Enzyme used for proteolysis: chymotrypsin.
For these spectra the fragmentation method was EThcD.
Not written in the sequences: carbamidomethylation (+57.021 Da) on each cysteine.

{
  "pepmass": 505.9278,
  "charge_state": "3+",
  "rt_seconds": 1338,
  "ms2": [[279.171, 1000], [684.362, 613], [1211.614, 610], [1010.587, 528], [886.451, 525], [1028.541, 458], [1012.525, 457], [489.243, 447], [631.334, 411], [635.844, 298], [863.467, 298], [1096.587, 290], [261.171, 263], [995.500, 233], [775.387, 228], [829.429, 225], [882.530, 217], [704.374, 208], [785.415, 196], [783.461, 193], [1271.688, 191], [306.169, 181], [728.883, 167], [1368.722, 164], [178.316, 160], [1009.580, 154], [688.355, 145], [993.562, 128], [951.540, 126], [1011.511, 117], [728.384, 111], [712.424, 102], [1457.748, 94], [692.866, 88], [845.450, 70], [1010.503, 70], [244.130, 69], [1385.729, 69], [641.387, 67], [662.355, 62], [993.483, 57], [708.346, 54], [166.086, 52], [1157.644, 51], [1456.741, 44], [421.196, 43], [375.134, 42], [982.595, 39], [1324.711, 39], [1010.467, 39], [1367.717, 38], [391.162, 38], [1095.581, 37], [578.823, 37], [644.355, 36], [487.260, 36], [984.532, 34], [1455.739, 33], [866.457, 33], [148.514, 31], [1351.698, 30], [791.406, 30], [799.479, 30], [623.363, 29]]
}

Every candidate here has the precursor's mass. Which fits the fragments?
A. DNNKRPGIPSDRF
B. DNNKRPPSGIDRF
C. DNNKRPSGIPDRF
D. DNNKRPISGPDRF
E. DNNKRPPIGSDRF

DNNKRPSGIPDRF, option C. Matched b, y, c and z ions stand at 14 for A, 14 for B, 19 for C, 14 for D and 14 for E.

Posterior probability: 99%
Ion assignments:
y(1)	166.086
z(2)	306.169
z(3)	421.196
c(4)	489.243
z(10)(2+)	578.823
z(5)	631.334
z(11)(2+)	635.844
c(12)(2+)	684.362
z(6)	688.355
z(12)(2+)	692.866
y(6)	704.374
b(6)-NH3	708.346
z(7)	775.387
y(7)	791.406
c(7)	829.429
c(8)	886.451
z(9)	1028.541
c(10)-H	1095.581
c(10)	1096.587
z(10)+H	1157.644
c(11)	1211.614
z(11)+H	1271.688
c(12)	1367.717
z(12)+H	1385.729